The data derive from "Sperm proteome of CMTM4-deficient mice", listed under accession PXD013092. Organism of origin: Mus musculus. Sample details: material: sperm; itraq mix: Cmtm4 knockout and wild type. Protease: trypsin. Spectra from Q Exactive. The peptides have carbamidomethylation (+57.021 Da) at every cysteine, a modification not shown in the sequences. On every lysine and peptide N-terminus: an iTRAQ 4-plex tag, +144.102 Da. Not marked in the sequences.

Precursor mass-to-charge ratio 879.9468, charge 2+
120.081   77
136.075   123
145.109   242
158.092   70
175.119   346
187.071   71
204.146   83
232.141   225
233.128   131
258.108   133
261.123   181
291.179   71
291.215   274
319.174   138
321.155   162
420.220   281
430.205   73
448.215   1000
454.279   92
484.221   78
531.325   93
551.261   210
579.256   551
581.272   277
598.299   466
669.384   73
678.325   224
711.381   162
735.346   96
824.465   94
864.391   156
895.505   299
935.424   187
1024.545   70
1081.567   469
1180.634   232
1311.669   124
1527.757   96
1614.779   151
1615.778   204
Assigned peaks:
175.12  y1 +R
598.30  y4 +PYY
711.38  y5 +L
824.47  y6 +L
895.51  y7 +A
1024.55  y8 +E
1081.57  y9 +G
1180.63  y10 +V
1311.67  y11 +M
1527.76  y13 +SE
232.14  b1 +S
319.17  b2 +S
448.22  b3 +E
579.26  b4 +M
678.33  b5 +V
735.35  b6 +G
864.39  b7 +E
935.42  b8 +A
158.09  y1-NH3
321.16  y2-NH3
484.22  y3-NH3
581.27  y4-NH3
430.21  b3-H2O
204.15  a1
291.18  a2
420.22  a3
551.26  a4
187.07  internal-GE
233.13  internal-PY-CO
258.11  internal-GEA
261.12  internal-PY
136.08  imm. Y
145.11  cleaved tag
Candidates, best first:
1. SSEMVGEALLPYYR, 0.99
Precursor mass error: +0.6 ppm
Intensity explained: 88%
Source protein: Parkin coregulated gene protein homolog (Pacrg, Q9DAK2)
Residues: 162-175
Species: Mus musculus
Order not shown by the fragments: P11-Y13